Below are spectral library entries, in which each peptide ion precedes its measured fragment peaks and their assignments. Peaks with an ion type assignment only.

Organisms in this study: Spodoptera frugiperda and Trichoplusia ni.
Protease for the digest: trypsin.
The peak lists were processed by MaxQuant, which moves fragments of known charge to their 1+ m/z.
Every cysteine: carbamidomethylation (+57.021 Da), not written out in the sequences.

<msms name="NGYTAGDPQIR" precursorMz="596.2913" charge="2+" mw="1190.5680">
<masses>513.317 857.448 335.135 136.076 685.366 172.072 756.399 419.158</masses>
<heights>100 60 31 30 24 23 12 7</heights>
<assignment>"y4" "y8" "b3" "imm Y" "y6" "b2" "y7" "b4-NH3"</assignment>
</msms>
Match probability: 0.99